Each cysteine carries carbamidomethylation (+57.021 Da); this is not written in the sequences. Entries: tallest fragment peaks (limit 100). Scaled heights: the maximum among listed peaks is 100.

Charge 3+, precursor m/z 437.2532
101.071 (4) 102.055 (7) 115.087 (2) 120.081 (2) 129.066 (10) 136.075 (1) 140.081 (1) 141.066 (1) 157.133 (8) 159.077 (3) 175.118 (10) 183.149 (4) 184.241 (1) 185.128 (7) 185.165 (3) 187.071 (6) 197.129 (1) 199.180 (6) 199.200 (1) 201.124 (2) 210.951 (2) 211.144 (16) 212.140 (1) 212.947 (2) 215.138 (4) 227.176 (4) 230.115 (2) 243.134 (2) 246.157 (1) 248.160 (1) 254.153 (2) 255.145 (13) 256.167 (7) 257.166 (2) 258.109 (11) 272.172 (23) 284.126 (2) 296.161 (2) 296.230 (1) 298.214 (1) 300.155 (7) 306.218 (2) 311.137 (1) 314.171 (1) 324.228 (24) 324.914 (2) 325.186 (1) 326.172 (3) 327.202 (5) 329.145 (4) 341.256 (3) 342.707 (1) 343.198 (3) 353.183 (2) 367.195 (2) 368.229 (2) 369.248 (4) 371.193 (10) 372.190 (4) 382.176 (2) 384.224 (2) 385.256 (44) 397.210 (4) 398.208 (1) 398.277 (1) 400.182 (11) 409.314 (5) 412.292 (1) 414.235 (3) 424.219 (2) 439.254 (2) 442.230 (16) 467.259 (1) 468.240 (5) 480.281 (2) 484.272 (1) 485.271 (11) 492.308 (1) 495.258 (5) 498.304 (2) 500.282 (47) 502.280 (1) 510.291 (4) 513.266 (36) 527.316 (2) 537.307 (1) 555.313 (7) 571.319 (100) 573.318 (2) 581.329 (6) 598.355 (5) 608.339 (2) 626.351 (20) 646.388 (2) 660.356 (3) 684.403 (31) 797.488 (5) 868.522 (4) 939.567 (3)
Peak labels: 175.12 -> y1+ +R, 272.17 -> y2+ +P, 385.26 -> y3+ +I, 500.28 -> y4+ +D, 571.32 -> y5+ +A, 684.40 -> y6+ +I, 342.71 -> y6++, 797.49 -> y7+ +L, 868.52 -> y8+ +A, 939.57 -> y9+ +A, 129.07 -> b2+ +AG, 258.11 -> b3+ +E, 371.19 -> b4+ +I, 442.23 -> b5+ +A, 513.27 -> b6+ +A, 626.35 -> b7+ +L, 255.15 -> y2-NH3+, 368.23 -> y3-NH3+, 353.18 -> b4-H2O+, 424.22 -> b5-H2O+, 495.26 -> b6-H2O+, 608.34 -> b7-H2O+, 101.07 -> a2+, 230.12 -> a3+, 343.20 -> a4+, 414.24 -> a5+, 485.27 -> a6+, 598.36 -> a7+, 157.13 -> int IA-CO, 159.08 -> int GE-CO, 183.15 -> int IP-CO, 185.13 -> int IA, 187.07 -> int GE, 199.18 -> int LI-CO, 211.14 -> int IP, 215.14 -> int EI-CO, 227.18 -> int LI, 243.13 -> int EI, 256.17 -> int IAA, 296.16 -> int EIA-H2O, 298.21 -> int ALI, 300.16 -> int GEI, 314.17 -> int EIA, 326.17 -> int DIP, 369.25 -> int IAAL, 397.21 -> int ADIP, 102.06 -> immonium E
First choice: AGEIAALIADIPR
Conf.: almost certain
Modified residues: none | Elemental formula: C58H100N16O18 | Precursor mass error: -1.8 ppm | Matched intensity: 78% | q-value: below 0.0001 | Taxon: Rhizobium johnstonii | Measured neutral mass: 1308.738 Da

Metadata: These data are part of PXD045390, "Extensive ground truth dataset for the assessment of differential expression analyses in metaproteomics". Proteins were cut into peptides with trypsin. Data were collected with HCD fragmentation on Orbitrap Exploris 480.